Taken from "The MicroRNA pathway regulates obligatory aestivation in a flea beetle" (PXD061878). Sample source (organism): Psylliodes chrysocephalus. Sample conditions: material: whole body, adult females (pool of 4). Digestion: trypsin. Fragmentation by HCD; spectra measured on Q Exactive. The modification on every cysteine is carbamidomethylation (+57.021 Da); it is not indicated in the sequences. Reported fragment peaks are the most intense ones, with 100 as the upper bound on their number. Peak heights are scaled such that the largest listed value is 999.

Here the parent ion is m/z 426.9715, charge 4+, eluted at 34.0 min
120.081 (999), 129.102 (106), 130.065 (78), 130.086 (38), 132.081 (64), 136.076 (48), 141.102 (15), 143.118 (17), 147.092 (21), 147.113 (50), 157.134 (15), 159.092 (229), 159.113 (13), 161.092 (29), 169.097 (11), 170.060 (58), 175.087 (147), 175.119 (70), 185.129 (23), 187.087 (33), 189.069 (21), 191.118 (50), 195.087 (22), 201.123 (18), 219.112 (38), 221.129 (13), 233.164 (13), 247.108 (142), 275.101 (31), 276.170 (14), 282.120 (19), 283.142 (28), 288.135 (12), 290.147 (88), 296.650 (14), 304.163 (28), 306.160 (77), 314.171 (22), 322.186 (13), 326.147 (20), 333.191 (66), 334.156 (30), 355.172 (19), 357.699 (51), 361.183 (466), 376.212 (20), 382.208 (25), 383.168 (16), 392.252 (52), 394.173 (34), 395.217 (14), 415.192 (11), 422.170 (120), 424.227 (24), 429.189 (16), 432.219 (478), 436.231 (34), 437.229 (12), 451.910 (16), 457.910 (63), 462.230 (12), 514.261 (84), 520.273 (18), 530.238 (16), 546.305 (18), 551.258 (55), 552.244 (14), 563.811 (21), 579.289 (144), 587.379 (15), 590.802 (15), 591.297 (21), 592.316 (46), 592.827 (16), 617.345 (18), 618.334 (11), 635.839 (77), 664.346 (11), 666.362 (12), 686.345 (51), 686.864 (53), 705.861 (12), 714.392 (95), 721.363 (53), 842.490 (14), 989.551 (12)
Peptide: FWTSGHFKPANVWK
How sure: 0.99
Molecular formula: C84H113N21O18
Calculated monoisotopic mass: 1703.8572 Da
Error: -0.2 ppm
Cleavages seen: 11 of 13
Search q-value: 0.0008
Protein: C-type lectin domain-containing protein (PSYICH_LOCUS13351, A0A9P0D7W0)
Position in protein: 223-236
Observed mass: 1703.857 Da
Peak annotations:
F immonium: 120.08
y1-18: 129.10
y1-17: 130.09
y1: 147.11
W immonium: 159.09
int. SGH: 282.12
int. PAN: 283.14
a2: 306.16
y2: 333.19
b2: 334.16
y6^2: 357.70
y9^3: 376.21
int. PANV: 382.21
int. TSGH: 383.17
y10^3: 395.22
y11^3: 424.23
int. SGHF: 429.19
y12^3: 457.91
y4: 546.31
y9^2: 563.81
y10^2: 592.32
y5: 617.35
y11^2: 635.84
y6: 714.39
y7: 842.49
y8: 989.55